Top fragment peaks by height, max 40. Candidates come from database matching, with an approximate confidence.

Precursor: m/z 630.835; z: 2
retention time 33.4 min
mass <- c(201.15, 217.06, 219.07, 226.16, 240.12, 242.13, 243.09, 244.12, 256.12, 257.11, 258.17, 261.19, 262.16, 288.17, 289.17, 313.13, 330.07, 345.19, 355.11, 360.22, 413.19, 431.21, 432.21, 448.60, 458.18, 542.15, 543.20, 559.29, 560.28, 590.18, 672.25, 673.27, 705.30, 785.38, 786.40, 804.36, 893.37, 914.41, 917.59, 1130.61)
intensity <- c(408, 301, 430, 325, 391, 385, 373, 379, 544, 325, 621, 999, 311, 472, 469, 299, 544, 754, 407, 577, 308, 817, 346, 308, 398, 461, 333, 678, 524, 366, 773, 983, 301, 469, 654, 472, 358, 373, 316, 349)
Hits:
- MSEQLIQAVNK - very high
Modified residues: none; Theoretical neutral mass: 1259.6544 Da; Share of listed intensity explained: 32%; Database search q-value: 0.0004; Protein's organism: Bacillus subtilis; Measured neutral mass: 1259.655 Da
Explained peaks: 261.19: y2 | 360.22: y3 | 431.21: y4 | 559.29: y5 | 672.25: y6 | 785.38: y7 | 219.07: b2 | 413.19: y4-18 | 330.07: b3-18 | 458.18: b4-18

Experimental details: The specimen is from Bacillus subtilis subsp. subtilis NCIB 3610 = ATCC 6051 = DSM 10. Proteolysis: trypsin. Fragmentation = HCD. Fragment m/z values are accurate only to about 0.5.